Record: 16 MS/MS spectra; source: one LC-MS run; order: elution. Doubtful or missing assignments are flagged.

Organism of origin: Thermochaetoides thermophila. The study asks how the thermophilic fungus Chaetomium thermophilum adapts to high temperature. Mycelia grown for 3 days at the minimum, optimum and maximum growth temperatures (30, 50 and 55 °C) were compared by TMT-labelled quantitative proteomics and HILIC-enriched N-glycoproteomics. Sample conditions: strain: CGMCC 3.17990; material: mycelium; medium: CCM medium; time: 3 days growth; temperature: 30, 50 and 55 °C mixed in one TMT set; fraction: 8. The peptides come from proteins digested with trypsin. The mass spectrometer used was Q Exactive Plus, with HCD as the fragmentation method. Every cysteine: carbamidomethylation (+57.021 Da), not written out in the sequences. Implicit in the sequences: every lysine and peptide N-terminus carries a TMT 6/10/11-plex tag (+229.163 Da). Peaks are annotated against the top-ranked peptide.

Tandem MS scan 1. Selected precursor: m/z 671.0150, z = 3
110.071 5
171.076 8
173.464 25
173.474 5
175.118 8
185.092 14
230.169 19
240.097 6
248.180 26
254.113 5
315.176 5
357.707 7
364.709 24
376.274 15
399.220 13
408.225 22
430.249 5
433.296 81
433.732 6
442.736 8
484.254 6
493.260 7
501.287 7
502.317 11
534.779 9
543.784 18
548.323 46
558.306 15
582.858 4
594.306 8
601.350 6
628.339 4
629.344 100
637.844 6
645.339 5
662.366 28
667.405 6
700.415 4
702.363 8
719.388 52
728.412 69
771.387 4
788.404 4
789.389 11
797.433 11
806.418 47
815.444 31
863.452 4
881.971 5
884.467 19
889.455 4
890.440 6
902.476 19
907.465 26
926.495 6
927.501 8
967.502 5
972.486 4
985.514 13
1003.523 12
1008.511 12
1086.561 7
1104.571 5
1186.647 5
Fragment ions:
y1: 376.274
y2: 433.296
y3: 548.323
y4: 662.366
y5: 719.388
y6: 806.418
y7: 907.465
y8: 1008.511
b2: 430.249
b3: 501.287
b4: 558.306
b5: 629.344
b6: 728.412
b7: 815.444
b8: 902.476
b9: 1003.523
b10: 1104.571
y4-NH3: 645.339
y5-NH3: 702.363
y6-H2O: 788.404
y6-NH3: 789.389
y7-H2O: 889.455
y7-NH3: 890.440
b7-H2O: 797.433
b8-H2O: 884.467
b9-H2O: 985.514
b10-H2O: 1086.561
a5: 601.350
a6: 700.415
intact tag: 230.169
First choice: EAAGAVSSTTTSGNN[+0.9840]GK (very strong)
Modifications: deamidation on N15 | Calculated mass: 2010.0271 Da | Mass error: -2.0 ppm | Neutral mass: 2010.023 Da | Residues the ladder does not order: E1-A2

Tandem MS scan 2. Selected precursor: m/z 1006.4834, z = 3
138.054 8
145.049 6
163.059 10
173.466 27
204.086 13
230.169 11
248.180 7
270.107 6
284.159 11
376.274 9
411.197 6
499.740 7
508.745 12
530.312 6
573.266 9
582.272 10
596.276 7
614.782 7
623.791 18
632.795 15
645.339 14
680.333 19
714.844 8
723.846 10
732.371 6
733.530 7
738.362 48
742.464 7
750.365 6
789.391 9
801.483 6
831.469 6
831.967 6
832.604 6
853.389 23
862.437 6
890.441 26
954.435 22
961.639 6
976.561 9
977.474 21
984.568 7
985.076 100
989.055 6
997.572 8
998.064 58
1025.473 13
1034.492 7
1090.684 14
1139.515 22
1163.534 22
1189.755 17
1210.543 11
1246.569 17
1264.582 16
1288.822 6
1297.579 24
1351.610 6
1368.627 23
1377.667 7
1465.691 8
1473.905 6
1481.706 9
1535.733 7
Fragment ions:
y8: 738.362
y9: 853.389
y10: 954.435
y11: 1025.473
y12: 1139.515
y13: 1210.543
y14: 1297.579
y15: 1368.627
y16: 1481.706
b3: 530.312
b4: 645.339
b5: 732.371
b6: 789.391
b7: 890.441
b8: 977.474
b9: 1034.492
b10: 1163.534
b11: 1264.582
b12: 1377.667
b14: 1535.733
b11-H2O: 1246.569
intact tag: 230.169
First choice: QATDSGTSGETISAIASANATN[+0.9840]GGGPGHTR selected as M+1 (strong)
Modifications: deamidation on N22 | Calculated mass: 3015.4333 Da | Neutral mass: 3016.428 Da (M+1 peak) | Residues the ladder does not order: Q1-T3, S13-A14, G23-R30

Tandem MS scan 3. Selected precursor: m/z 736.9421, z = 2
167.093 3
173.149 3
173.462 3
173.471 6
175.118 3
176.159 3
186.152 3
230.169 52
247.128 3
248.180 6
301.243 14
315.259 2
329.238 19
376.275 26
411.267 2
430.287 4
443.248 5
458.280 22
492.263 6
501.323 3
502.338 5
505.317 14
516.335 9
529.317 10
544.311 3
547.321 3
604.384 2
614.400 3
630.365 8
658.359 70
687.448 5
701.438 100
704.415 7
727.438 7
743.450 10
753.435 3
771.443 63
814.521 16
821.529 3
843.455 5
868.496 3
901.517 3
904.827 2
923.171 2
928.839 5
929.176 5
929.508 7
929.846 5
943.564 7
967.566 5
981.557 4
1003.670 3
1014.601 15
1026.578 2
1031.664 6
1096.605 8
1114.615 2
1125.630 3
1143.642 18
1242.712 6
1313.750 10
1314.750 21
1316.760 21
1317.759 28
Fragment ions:
y1: 376.275
y2: 505.317
y3: 604.384
y4: 701.438
y5: 814.521
y6: 943.564
y7: 1014.601
y8: 1143.642
b1: 329.238
b2: 458.280
b3: 529.317
b4: 658.359
b5: 771.443
b6: 868.496
b7: 967.566
b8: 1096.605
y8-H2O: 1125.630
b5-H2O: 753.435
a1: 301.243
a2: 430.287
a3: 501.323
a4: 630.365
a5: 743.450
prec-H2O²⁺: 727.438
intact tag: 230.169
First choice: VEAEIPVEK selected as M+1 (very strong)
Modifications: only the fixed ones | Calculated mass: 1470.8699 Da | Neutral mass: 1471.870 Da (M+1 peak) | Residues the ladder does not order: none

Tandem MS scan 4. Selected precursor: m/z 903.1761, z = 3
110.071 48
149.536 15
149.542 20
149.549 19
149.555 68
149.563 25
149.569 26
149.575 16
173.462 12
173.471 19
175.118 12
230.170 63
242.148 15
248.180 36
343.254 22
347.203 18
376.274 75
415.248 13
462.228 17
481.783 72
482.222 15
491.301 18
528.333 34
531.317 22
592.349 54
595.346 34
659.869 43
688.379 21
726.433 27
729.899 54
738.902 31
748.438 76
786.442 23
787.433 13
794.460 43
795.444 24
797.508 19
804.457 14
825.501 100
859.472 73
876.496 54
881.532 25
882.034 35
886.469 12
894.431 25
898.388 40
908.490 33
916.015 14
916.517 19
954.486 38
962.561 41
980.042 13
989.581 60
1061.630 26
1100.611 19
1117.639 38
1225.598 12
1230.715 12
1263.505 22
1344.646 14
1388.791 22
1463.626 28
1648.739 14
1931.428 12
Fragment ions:
y1: 376.274
y2: 491.301
y3: 592.349
y5: 748.438
y6: 876.496
y7: 989.581
y8: 1117.639
y9: 1230.715
y11: 1388.791
b2: 415.248
b3: 528.333
b5: 726.433
b6: 825.501
b7: 962.561
b7²⁺: 481.783
b8: 1061.630
b8²⁺: 531.317
b9²⁺: 595.346
b10²⁺: 659.869
b11²⁺: 688.379
b12²⁺: 738.902
b13²⁺: 795.444
b14²⁺: 859.472
b15²⁺: 916.015
b16²⁺: 980.042
y8-NH3: 1100.611
b12-H2O²⁺: 729.899
b13-H2O²⁺: 786.442
a6: 797.508
int QL: 242.148
imm. H: 110.071
intact tag: 230.170
b15²⁺ 13C: 916.517
First choice: GQLPTVHVQEGTLQLQGVTDK selected as M+1 (very strong)
Modifications: only the fixed ones | Calculated mass: 2705.5118 Da | Neutral mass: 2706.506 Da (M+1 peak) | Residues the ladder does not order: G1-Q2, P4-T5, G17-V18

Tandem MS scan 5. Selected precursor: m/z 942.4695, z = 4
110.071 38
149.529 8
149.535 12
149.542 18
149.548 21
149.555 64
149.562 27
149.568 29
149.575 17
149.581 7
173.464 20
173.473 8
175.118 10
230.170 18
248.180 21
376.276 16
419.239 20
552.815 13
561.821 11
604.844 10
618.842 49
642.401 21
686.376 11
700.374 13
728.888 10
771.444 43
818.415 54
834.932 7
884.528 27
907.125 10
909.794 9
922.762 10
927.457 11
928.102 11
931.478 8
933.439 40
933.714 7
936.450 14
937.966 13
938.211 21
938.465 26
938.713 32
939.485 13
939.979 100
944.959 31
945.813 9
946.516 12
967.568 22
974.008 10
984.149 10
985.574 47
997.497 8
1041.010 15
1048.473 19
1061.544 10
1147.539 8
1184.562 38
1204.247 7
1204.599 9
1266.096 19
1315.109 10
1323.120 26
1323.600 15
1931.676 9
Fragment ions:
y1: 175.118
y3: 419.239
y7: 818.415
y8: 933.439
y14²⁺: 939.485
b4: 642.401
b5: 771.444
b6: 884.528
b7: 985.574
b8²⁺: 561.821
b9²⁺: 618.842
b10²⁺: 700.374
b11²⁺: 728.888
b15²⁺: 944.959
b7-H2O: 967.568
b8-H2O²⁺: 552.815
b15-NH3²⁺: 936.450
prec-NH3⁴⁺: 937.966
imm. H: 110.071
intact tag: 230.170
prec-NH3⁴⁺ 13C: 938.211
prec-NH3⁴⁺ 13C2: 938.465
prec-NH3⁴⁺ 13C3: 938.713
y14²⁺ 13C: 939.979
First choice: EGLIELTHNYGTESDPNYKVNN[+0.9840]GNVEPFR selected as M+1 (strong)
Modifications: deamidation on N22 | Calculated mass: 3764.8688 Da | Neutral mass: 3765.849 Da (M+1 peak) | Residues the ladder does not order: E1-I4, T12-D15, P16-N21, G23-E26, P27-F28

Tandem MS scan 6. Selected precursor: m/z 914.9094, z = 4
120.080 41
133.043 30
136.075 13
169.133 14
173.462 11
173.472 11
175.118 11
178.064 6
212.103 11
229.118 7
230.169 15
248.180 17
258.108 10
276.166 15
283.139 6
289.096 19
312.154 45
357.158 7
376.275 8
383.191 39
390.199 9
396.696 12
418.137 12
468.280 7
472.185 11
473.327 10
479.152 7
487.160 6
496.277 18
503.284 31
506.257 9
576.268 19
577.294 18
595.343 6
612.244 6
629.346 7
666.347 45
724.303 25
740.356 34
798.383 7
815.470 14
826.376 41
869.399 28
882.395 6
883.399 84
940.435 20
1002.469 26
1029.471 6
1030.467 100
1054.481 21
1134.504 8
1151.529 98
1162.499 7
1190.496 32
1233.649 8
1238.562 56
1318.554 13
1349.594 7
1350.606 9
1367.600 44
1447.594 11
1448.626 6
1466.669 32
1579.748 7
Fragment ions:
y1: 175.118
y2: 276.166
y4: 506.257
y5: 577.294
y6: 740.356
y7: 869.399
y8: 940.435
y9: 1054.481
y10: 1151.529
y10²⁺: 576.268
y11: 1238.562
y12: 1367.600
y13: 1466.669
y14: 1579.748
b1: 390.199
b2: 503.284
b3: 666.347
b4: 826.376
b5: 883.399
b6: 1030.467
b7: 1190.496
b8: 1318.554
b9: 1447.594
y10-NH3: 1134.504
y12-H2O: 1349.594
a4: 798.383
a6: 1002.469
a7: 1162.499
int PN: 212.103
int VE: 229.118
int QE: 258.108
int PNA: 283.139
int CQ: 289.096
int PVD: 312.154
int CPV: 357.158
int PVDA: 383.191
int CQE: 418.137
int CPVD: 472.185
int PVDAI: 496.277
int PVDAIV: 595.343
imm. F: 120.080
imm. C(cam): 133.043
imm. Y: 136.075
intact tag: 230.169
y12-H2O 13C: 1350.606
First choice: CIYCGFCQESCPVDAIVESPNAEYATETR selected as M+1 (very strong)
Modifications: only the fixed ones | Calculated mass: 3654.5938 Da | Neutral mass: 3655.608 Da (M+1 peak) | Residues the ladder does not order: S10-A15, T26-E27

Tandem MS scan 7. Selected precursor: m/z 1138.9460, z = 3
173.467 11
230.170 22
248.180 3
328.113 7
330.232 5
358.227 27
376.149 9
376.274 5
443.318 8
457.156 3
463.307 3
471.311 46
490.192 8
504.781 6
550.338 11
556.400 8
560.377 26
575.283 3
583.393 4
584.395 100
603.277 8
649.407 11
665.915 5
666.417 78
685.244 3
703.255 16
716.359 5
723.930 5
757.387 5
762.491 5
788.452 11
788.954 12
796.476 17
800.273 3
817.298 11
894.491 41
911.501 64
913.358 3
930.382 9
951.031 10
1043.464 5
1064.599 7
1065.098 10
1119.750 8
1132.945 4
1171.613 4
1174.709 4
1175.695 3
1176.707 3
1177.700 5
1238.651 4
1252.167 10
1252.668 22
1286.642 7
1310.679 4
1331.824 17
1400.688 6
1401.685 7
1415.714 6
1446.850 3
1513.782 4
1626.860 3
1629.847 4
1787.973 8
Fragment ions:
y1: 376.274
y2: 463.307
y3: 550.338
y4: 649.407
y5: 762.491
y6: 1119.750
y6²⁺: 560.377
y8: 1331.824
y8²⁺: 666.417
y9: 1446.850
y9²⁺: 723.930
y10²⁺: 788.452
y12: 1787.973
y12²⁺: 894.491
y13²⁺: 951.031
y15²⁺: 1064.599
y18²⁺: 1252.167
y21²⁺: 1415.714
b1: 358.227
b2: 471.311
b3: 584.395
b5: 796.476
b6: 911.501
b8: 1171.613
b9: 1286.642
b10: 1400.688
b11: 1513.782
b12: 1626.860
a1: 330.232
a2: 443.318
a3: 556.400
prec-NH3³⁺: 1132.945
int PDD: 328.113
int DPY: 376.149
int PDED: 457.156
int PYDN: 490.192
int PYDNI: 603.277
int PDDPYD: 703.255
int PYDNII: 716.359
intact tag: 230.170
y10²⁺ 13C: 788.954
y15²⁺ 13C: 1065.098
y18²⁺ 13C: 1252.668
b10 13C: 1401.685
First choice: QIIPDDPYDNIIPDEDPDKIVSSK selected as M+1 (very strong)
Modifications: only the fixed ones | Calculated mass: 3412.8222 Da | Neutral mass: 3413.816 Da (M+1 peak) | Residues the ladder does not order: P4-D5, P7-Y8, P13-D14, P17-D18

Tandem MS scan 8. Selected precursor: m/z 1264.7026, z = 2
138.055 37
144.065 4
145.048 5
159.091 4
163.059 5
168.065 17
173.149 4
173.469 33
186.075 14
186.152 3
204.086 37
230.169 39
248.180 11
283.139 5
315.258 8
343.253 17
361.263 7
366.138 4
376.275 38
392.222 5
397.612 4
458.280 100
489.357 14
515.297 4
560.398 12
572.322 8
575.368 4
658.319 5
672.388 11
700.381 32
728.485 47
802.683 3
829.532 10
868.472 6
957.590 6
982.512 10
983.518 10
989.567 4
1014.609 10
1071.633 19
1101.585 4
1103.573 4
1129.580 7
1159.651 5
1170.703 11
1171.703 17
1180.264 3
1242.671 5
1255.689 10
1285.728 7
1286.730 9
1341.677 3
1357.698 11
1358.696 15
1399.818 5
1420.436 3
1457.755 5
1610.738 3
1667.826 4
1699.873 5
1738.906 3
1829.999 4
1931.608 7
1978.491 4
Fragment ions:
y1: 376.275
y2: 489.357
y3: 560.398
y5: 728.485
y6: 829.532
y8: 957.590
y9: 1014.609
y10: 1071.633
y11: 1170.703
y12: 1285.728
b1: 343.253
b2: 458.280
b3: 515.297
b4: 572.322
b5: 700.381
b7: 868.472
b8: 982.512
b9: 1129.580
b10: 1242.671
b11: 1357.698
a1: 315.258
a5: 672.388
a9: 1101.585
prec-NH3²⁺: 1255.689
int GQP: 283.139
int PANFLD: 658.319
intact tag: 230.169
b8 13C: 983.518
y11 13C: 1171.703
y12 13C: 1286.730
b11 13C: 1358.696
First choice: LN[+0.9840]GGQPANFLDVGGGATPAAIK selected as M+1 (strong)
Modifications: deamidation on N2 | Calculated mass: 2526.3848 Da | Neutral mass: 2527.391 Da (M+1 peak) | Residues the ladder does not order: P6-A7, G15-A16, P18-A19

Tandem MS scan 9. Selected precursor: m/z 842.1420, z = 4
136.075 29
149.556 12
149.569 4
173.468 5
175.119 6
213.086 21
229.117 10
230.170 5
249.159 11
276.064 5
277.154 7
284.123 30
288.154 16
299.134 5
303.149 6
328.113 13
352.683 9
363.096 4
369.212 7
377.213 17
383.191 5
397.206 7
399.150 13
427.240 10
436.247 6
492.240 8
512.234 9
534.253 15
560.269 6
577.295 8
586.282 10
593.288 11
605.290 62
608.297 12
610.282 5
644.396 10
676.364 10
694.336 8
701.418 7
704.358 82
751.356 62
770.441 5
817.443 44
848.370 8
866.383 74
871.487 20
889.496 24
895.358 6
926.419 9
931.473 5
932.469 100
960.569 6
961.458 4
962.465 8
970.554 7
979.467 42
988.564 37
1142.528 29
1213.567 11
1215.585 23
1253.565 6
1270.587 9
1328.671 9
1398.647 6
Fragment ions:
y1: 175.119
y3: 377.213
y4: 492.240
y5: 593.288
y6: 694.336
y7: 751.356
y8: 866.383
y9: 979.467
y10: 1142.528
y11: 1270.587
y13: 1398.647
b3: 534.253
b4: 605.290
b5: 704.358
b6: 817.443
b7: 932.469
b10: 1215.585
b11: 1328.671
y8-H2O: 848.370
y9-H2O: 961.458
y11-NH3: 1253.565
a4: 577.295
a5: 676.364
int DP: 213.086
int ID: 229.117
int IY-CO: 249.159
int CD: 276.064
int IY: 277.154
int PDA: 284.123
int DPD: 328.113
int CDS: 363.096
int PDAI: 397.206
int DPDA: 399.150
int PDAIY: 560.269
imm. Y: 136.075
intact tag: 230.170
y9-H2O 13C: 962.465
First choice: GSCAVIDPDAIYLCDSGAQYLDGTTDTTR selected as M+1 (very strong)
Modifications: only the fixed ones | Calculated mass: 3363.5438 Da | Neutral mass: 3364.539 Da (M+1 peak) | Residues the ladder does not order: G1-C3, P8-A10, Y12-S16, G17-A18

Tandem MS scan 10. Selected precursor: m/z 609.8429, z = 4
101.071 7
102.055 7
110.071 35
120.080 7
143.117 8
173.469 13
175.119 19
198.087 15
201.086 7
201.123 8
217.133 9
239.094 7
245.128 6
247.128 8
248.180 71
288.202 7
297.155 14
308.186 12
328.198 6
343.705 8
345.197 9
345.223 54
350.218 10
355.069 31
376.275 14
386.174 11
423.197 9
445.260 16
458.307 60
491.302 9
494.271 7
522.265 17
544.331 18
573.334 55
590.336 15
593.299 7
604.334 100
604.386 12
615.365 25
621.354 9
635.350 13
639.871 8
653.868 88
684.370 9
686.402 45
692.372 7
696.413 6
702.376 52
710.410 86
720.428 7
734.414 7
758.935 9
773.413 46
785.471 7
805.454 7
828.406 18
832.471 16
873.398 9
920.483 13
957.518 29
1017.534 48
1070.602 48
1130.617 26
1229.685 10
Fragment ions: none made
First choice: no peptide assigned
Neutral mass: 2435.342 Da

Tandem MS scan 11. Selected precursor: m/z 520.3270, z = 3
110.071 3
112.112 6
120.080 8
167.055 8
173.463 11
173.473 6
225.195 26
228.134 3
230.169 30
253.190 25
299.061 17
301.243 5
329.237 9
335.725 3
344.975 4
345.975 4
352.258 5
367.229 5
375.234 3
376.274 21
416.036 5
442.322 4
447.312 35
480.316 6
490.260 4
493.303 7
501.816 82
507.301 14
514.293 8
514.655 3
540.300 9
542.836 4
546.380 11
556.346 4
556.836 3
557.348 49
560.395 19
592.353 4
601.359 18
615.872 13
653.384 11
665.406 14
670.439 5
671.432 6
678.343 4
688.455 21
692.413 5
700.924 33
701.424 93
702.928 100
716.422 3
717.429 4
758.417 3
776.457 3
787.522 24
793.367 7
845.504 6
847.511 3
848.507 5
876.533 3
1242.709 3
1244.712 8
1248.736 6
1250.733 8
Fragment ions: none made
First choice: no reliable match
Neutral mass: 1557.959 Da

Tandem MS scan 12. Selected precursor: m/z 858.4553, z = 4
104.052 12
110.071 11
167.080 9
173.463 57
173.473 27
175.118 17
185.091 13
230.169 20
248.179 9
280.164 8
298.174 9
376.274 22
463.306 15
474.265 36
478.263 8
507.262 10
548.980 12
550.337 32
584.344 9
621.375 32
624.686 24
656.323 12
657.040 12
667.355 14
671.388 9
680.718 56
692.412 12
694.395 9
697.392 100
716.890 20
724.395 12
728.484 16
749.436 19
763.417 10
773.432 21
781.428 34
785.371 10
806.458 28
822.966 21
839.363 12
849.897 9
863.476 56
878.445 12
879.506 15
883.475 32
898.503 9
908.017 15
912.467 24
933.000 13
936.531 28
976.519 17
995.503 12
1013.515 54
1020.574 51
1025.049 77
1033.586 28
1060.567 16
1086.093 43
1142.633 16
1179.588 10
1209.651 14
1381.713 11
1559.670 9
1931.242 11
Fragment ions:
y1: 175.118
y4: 474.265
y8: 898.503
y10²⁺: 584.344
y12²⁺: 697.392
y16²⁺: 883.475
y17²⁺: 933.000
y18²⁺: 976.519
y19²⁺: 1025.049
y20²⁺: 1060.567
b4: 694.395
b5: 781.428
b6: 912.467
b7: 1013.515
b11: 1381.713
b5-H2O: 763.417
b7-H2O: 995.503
b9-H2O: 1179.588
int PSL-H2O: 280.164
int PSL: 298.174
imm. M: 104.052
intact tag: 230.169
First choice: LSTYSMTPSLAPSVGSLDPEIRPIVDGLER selected as M+1 (strong)
Modifications: only the fixed ones | Calculated mass: 3428.8064 Da | Neutral mass: 3429.792 Da (M+1 peak) | Residues the ladder does not order: L1-Y4, P8-L10, G15-D18, P19-E20, I21-R22, P23-D26, G27-E29

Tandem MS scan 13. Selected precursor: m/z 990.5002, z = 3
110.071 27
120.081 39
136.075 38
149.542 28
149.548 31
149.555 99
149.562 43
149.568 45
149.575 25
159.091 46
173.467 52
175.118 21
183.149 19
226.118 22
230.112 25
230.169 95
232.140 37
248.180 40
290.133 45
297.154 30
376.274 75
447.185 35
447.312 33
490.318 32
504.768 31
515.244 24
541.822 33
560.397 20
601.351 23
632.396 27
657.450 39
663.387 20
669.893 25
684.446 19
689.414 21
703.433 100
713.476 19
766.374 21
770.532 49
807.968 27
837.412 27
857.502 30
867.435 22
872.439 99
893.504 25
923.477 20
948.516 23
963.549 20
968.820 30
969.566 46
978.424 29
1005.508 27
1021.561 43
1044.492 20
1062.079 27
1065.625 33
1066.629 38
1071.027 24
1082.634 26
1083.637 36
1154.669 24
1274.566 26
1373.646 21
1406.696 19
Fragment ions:
y1: 175.118
y7: 872.439
y9: 1044.492
y12: 1373.646
b4: 632.396
b5: 703.433
b7: 963.549
prec-CH4SO³⁺: 968.820
int PYAD: 447.185
imm. F: 120.081
imm. Y: 136.075
imm. W: 159.091
intact tag: 230.169
First choice: ALAFAPYADM[+15.9949]LWVETGDPNVQVCR selected as M+1 (moderate)
Neutral mass: 2968.479 Da (M+1 peak)

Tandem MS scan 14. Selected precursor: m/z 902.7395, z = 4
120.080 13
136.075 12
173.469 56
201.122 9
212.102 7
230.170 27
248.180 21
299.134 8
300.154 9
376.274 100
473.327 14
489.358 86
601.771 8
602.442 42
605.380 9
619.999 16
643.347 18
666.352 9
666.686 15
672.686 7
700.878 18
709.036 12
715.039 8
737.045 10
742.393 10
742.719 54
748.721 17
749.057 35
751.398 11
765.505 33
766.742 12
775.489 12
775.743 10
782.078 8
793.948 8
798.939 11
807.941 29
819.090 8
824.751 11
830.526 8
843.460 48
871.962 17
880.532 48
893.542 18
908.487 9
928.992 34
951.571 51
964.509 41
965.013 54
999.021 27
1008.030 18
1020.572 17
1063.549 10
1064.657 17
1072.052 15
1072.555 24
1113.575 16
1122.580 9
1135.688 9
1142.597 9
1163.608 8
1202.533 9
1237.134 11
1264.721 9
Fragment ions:
y1: 376.274
y2: 489.358
y3: 602.442
y4: 765.505
y5: 880.532
y6: 951.571
y7: 1064.657
y8: 1135.688
y9: 1264.721
b11²⁺: 700.878
b12²⁺: 751.398
b13²⁺: 807.941
b14²⁺: 843.460
b16²⁺: 928.992
b17²⁺: 964.509
b17³⁺: 643.347
b18²⁺: 1008.030
b19²⁺: 1072.052
b19³⁺: 715.039
b20²⁺: 1122.580
b20³⁺: 748.721
b22³⁺: 824.751
b12-H2O²⁺: 742.393
b13-H2O²⁺: 798.939
b18-H2O²⁺: 999.021
b19-NH3²⁺: 1063.549
b20-H2O²⁺: 1113.575
b21-NH3²⁺: 1163.608
int TV: 201.122
int VEA: 300.154
imm. Y: 136.075
intact tag: 230.170
b20³⁺ 13C: 749.057
b17²⁺ 13C: 965.013
b19²⁺ 13C: 1072.555
First choice: Q[+0.9840]AILIGHHGENTIAGNASQTVEALADYLIK selected as M+1 (weak); or QAILIGHHGEN[+0.9840]TIAGNASQTVEALADYLIK selected as M+1 (weak)
Neutral mass: 3606.929 Da (M+1 peak)

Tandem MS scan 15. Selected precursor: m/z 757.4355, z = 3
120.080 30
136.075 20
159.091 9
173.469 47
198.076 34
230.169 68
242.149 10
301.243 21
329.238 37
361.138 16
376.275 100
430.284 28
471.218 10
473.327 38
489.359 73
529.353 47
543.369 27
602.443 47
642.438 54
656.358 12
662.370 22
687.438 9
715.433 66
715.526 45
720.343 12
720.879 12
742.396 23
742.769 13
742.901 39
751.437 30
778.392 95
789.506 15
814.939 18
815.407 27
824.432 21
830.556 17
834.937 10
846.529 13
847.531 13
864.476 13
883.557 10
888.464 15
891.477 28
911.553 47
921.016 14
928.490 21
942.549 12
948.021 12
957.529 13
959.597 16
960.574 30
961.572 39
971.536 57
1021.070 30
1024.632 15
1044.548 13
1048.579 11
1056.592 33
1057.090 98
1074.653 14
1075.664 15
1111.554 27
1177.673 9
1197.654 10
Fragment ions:
y1: 376.275
y2: 489.359
y3: 602.443
y4: 715.526
y5: 830.556
y6: 959.597
y8: 1197.654
y12²⁺: 814.939
y13²⁺: 864.476
y14²⁺: 921.016
y15²⁺: 971.536
b1: 329.238
b2: 430.284
b3: 543.369
b4: 642.438
b5: 789.506
b6: 846.529
b7: 960.574
a1: 301.243
prec-H2O³⁺: 751.437
imm. F: 120.080
intact tag: 230.169
b6 13C: 847.531
First choice: VTLVFGNISEEDILLK + a sodium ion in place of a proton (+21.982 Da) (site open) (strong)
Neutral mass: 2269.285 Da

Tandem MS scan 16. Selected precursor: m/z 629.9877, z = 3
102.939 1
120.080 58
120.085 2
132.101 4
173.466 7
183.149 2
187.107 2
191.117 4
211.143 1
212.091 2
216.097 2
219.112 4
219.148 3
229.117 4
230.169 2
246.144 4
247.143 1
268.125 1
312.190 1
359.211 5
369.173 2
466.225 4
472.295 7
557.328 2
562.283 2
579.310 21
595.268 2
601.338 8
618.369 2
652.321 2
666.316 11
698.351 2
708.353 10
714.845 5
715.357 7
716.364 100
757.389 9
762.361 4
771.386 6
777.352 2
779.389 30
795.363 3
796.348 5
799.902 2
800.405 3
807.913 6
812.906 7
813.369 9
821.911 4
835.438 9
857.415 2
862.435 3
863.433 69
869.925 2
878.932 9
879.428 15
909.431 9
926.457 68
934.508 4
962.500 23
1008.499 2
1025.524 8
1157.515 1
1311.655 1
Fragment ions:
y1: 132.101
y2: 246.144
y5: 557.328
y6: 708.353
y7: 779.389
y8: 926.457
y9: 1025.524
b1: 359.211
b2: 472.295
b3: 601.338
b4: 716.364
b5: 863.433
b6: 962.500
y2-NH3: 229.117
y7-NH3: 762.361
y8-NH3: 909.431
y9-NH3: 1008.499
b4-H2O: 698.351
a5: 835.438
a6: 934.508
int PL-CO: 183.149
int FA-CO: 191.117
int PL: 211.143
int TN: 216.097
int FA: 219.112
int FV-CO: 219.148
int FV: 247.143
int PLT: 312.190
imm. F: 120.080
intact tag: 230.169
First choice: ELEDFVFAEPLTNL and a sodium ion in place of a proton (+21.982 Da), position not fixed by the fragments (strong)
Neutral mass: 1886.941 Da